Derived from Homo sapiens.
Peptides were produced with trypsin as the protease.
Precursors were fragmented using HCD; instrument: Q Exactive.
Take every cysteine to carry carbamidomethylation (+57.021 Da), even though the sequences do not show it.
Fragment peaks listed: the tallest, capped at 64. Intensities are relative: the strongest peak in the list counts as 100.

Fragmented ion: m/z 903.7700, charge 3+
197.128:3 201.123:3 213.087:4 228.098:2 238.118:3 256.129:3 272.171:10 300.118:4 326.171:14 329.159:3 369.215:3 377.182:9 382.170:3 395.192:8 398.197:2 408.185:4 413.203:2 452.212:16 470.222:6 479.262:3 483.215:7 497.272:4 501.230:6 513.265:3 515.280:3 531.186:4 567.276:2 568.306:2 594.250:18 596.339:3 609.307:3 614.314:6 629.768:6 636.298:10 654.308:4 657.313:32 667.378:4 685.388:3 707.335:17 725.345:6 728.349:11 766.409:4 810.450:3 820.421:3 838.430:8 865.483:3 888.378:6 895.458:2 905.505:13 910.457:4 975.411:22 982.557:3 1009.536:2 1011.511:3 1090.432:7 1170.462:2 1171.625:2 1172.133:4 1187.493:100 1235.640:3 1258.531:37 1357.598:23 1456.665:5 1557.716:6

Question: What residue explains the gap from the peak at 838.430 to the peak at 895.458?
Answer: It works out to 57.028, which fits glycine (G) (residue mass 57.021).

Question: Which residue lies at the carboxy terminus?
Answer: Arginine, R.

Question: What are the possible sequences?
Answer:
  (pyro)-QITSGPSAIGGSITVVAPDSCAPCQPR [confident]

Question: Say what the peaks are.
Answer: 197.13 a(2); 201.12 internal SI; 213.09 internal PD; 238.12 internal PSA-H2O; 256.13 internal PSA; 272.17 y(2); 300.12 internal PDS; 326.17 b(3); 329.16 y(5) 2+; 369.22 internal PSAI; 395.19 b(4)-H2O; 413.20 b(4); 452.21 b(5)-H2O; 470.22 b(5); 531.19 internal PDSCA; 567.28 b(6); 594.25 y(10) 2+; 629.77 y(11) 2+; 636.30 b(7)-H2O; 654.31 b(7); 657.31 y(5); 707.34 b(8)-H2O; 725.35 b(8); 728.35 y(6); 820.42 b(9)-H2O; 838.43 b(9); 888.38 y(7); 895.46 b(10); 975.41 y(8); 1090.43 y(9); 1170.46 y(10)-NH3; 1187.49 y(10); 1258.53 y(11); 1357.60 y(12); 1456.67 y(13); 1557.72 y(14)

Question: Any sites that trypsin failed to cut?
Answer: Missed cleavages: none.

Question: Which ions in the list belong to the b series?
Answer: b3, b4, b5, b6, b7, b8, b9 and b10.